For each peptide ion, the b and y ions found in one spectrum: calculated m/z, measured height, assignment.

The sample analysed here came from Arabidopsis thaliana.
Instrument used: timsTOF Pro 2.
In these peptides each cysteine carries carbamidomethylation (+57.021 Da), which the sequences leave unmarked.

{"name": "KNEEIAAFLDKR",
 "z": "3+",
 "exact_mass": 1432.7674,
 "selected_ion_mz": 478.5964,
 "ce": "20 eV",
 "mz_values": [266.166, 303.214, 531.325, 596.322, 614.314, 653.344, 685.352, 756.389, 820.468, 933.552],
 "intensity_values": [71, 66, 36, 37, 39, 100, 30, 21, 33, 22],
 "ann": ["y4++", "y2+", "y4+", "y10++", "b5+", "y11++", "b6+", "b7+", "y7+", "y8+"]}

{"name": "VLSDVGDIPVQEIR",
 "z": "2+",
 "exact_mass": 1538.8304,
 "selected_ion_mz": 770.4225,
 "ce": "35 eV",
 "mz_values": [288.203, 514.287, 571.309, 741.425, 799.420, 969.536, 1026.558, 1327.685],
 "intensity_values": [100, 29, 31, 65, 43, 47, 45, 55],
 "ann": ["y2+", "b5+", "b6+", "y6+", "b8+", "y8+", "y9+", "y12+"]}

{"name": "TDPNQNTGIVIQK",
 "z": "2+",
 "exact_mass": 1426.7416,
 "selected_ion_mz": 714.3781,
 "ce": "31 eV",
 "mz_values": [275.171, 314.135, 388.255, 487.324, 556.236, 657.429, 758.477, 771.327, 872.520, 941.432, 1153.585, 1211.674, 1281.643],
 "intensity_values": [67, 45, 62, 100, 34, 47, 58, 34, 35, 37, 27, 15, 11],
 "ann": ["y2+", "b3+", "y3+", "y4+", "b5+", "y6+", "y7+", "b7+", "y8+", "b9+", "b11+", "y11+", "b12+"]}

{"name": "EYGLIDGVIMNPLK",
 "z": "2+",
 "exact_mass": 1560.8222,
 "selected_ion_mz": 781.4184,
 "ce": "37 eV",
 "mz_values": [350.135, 357.250, 463.219, 602.333, 691.330, 715.417, 814.486, 847.420, 871.507, 986.534, 1099.618, 1269.724],
 "intensity_values": [42, 51, 100, 65, 87, 72, 92, 23, 7, 54, 51, 43],
 "ann": ["b3+", "y3+", "b4+", "y5+", "b6+", "y6+", "y7+", "b8+", "y8+", "y9+", "y10+", "y12+"]}

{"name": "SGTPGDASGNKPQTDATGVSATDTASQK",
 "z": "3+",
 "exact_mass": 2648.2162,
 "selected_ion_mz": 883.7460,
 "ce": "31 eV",
 "mz_values": [246.108, 649.315, 673.279, 742.834, 793.358, 821.400, 871.403, 903.447, 908.432, 950.438, 972.438, 988.980, 1007.500, 1032.496, 1058.475, 1064.522, 1068.014, 1069.491, 1108.999, 1125.528, 1154.038, 1165.570, 1202.565, 1253.089],
 "intensity_values": [76, 53, 25, 30, 82, 29, 80, 69, 63, 69, 7, 89, 67, 71, 52, 52, 96, 75, 100, 68, 57, 60, 53, 27],
 "ann": ["b3+", "y6+", "b8+", "b16++", "b17++", "y8+", "b19++", "y18++", "y9+", "b21++", "b11+", "y20++", "y10+", "y21++", "b23++", "y11+", "y22++", "b12+", "b24++", "y23++", "y24++", "y12+", "y25++", "y26++"]}

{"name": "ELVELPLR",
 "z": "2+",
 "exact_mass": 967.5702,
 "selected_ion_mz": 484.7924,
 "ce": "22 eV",
 "mz_values": [342.202, 385.256, 471.245, 498.340, 627.382, 726.451],
 "intensity_values": [13, 100, 93, 75, 96, 81],
 "ann": ["b3+", "y3+", "b4+", "y4+", "y5+", "y6+"]}

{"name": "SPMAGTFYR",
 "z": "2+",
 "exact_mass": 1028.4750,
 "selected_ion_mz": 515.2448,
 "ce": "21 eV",
 "mz_values": [316.133, 387.170, 444.191, 485.251, 586.298, 643.320, 714.357, 845.397, 855.371, 942.450],
 "intensity_values": [59, 30, 12, 37, 69, 69, 100, 96, 34, 31],
 "ann": ["b3+", "b4+", "b5+", "y3+", "y4+", "y5+", "y6+", "y7+", "b8+", "y8+"]}

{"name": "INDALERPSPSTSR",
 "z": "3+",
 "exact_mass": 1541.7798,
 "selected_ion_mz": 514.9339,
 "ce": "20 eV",
 "mz_values": [343.161, 498.759, 508.760, 527.282, 565.302, 600.820, 656.325, 658.334, 715.355],
 "intensity_values": [27, 53, 60, 35, 56, 34, 41, 100, 40],
 "ann": ["b3+", "b9++", "y9++", "b5+", "y10++", "y11++", "b6+", "y12++", "y13++"]}

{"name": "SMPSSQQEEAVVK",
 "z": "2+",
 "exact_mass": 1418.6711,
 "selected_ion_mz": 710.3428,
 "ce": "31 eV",
 "mz_values": [674.372, 802.430, 1017.521, 1104.553, 1201.606],
 "intensity_values": [100, 99, 89, 64, 21],
 "ann": ["y6+", "y7+", "y9+", "y10+", "y11+"]}

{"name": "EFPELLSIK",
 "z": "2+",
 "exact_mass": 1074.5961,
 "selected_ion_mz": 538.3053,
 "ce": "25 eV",
 "mz_values": [260.197, 347.229, 460.313, 573.397, 702.440, 799.492],
 "intensity_values": [100, 34, 63, 35, 56, 11],
 "ann": ["y2+", "y3+", "y4+", "y5+", "y6+", "y7+"]}

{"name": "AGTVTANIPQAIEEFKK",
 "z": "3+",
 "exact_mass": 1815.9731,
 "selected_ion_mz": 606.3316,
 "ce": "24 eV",
 "mz_values": [230.114, 397.226, 545.301, 615.310, 658.864, 680.361, 694.383, 744.906, 794.441, 864.483, 873.475, 992.541, 1089.594],
 "intensity_values": [44, 32, 100, 62, 60, 25, 59, 37, 18, 28, 40, 12, 56],
 "ann": ["b3+", "y6++", "y9++", "b7+", "y11++", "y5+", "y12++", "y13++", "y14++", "y7+", "y16++", "y8+", "y9+"]}

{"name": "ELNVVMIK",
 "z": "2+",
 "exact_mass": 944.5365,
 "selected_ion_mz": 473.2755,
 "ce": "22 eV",
 "mz_values": [391.237, 490.306, 589.374, 703.417, 816.501],
 "intensity_values": [64, 100, 65, 55, 66],
 "ann": ["y3+", "y4+", "y5+", "y6+", "y7+"]}

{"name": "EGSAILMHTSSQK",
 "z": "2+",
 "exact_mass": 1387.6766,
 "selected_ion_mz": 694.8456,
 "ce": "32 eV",
 "mz_values": [362.203, 449.235, 550.283, 571.309, 687.342, 818.383, 839.408, 931.467, 1044.551],
 "intensity_values": [44, 50, 100, 44, 49, 41, 37, 41, 63],
 "ann": ["y3+", "y4+", "y5+", "b6+", "y6+", "y7+", "b8+", "y8+", "y9+"]}